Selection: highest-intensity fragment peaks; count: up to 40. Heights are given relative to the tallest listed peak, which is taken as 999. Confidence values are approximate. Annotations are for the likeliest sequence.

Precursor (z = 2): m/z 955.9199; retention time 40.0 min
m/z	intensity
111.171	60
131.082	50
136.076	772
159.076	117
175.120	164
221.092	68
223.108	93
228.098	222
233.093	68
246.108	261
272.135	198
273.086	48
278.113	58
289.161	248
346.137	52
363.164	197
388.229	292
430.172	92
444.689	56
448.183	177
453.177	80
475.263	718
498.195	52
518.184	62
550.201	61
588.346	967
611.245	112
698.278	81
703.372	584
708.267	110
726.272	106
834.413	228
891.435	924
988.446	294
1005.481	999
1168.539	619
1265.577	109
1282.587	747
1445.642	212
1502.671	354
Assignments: {"131.082": "a2+", "136.076": "imm Y", "159.076": "b2+", "175.120": "y1+", "221.092": "internal-YG", "228.098": "b3-H2O+", "246.108": "b3+", "272.135": "y2-NH3+", "278.113": "internal-YN", "289.161": "y2+", "388.229": "y3+", "448.183": "b5-H2O+", "475.263": "y4+", "498.195": "internal-YGYN", "588.346": "y5+", "611.245": "b6-H2O+", "703.372": "y6+", "726.272": "b7-NH3+", "834.413": "y7+", "891.435": "y8+", "988.446": "y9-NH3+", "1005.481": "y9+", "1168.539": "y10+", "1282.587": "y11+", "1445.642": "y12+", "1502.671": "y13+"}
Leading candidate: TGSYGYNYNGMDLSVNR
ID confidence: 99%
Formula: C81H119N23O29S | Explained intensity: 89% | Bond coverage: 15 of 16 | Species: Homo sapiens | Precursor neutral mass: 1909.825 Da | Order not shown by the fragments: T1-G2

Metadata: The sample is from Homo sapiens. Ions fragmented via HCD.